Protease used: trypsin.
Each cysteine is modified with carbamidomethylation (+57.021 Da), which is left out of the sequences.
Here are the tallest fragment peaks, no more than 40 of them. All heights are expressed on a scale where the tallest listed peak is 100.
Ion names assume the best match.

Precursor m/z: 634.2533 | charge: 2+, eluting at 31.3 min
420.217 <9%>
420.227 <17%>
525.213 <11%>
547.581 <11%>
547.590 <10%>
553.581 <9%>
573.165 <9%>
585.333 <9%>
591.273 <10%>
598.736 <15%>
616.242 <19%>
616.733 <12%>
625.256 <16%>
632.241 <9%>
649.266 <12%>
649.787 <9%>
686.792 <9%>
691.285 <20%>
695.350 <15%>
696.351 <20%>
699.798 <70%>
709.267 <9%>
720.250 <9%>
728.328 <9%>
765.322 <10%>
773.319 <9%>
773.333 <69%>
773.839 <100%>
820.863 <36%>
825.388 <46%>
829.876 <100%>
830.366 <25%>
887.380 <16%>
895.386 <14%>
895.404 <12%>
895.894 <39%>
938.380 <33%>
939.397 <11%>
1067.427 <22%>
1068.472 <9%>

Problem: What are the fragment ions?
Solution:
420.227  y3 +WSK
695.350  y5 +FQ
938.380  y6 +Y[+79.9663]
1067.427  y7 +E
598.736  y8^2+ +E
573.165  b4
525.213  y7-18^2+
625.256  p-18^2+

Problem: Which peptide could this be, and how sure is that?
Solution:
- AEEY[+79.9663]FQWSK: near certain, 99%

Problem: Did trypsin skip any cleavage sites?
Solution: None were missed.

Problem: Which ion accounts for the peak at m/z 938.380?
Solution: The peak at m/z 938.380 is assigned to y6, which represents the last 6 residues (YFQWSK), charge 1+.

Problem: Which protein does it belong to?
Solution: Protein artemis (DCLRE1C, Q96SD1), residues 261 to 269.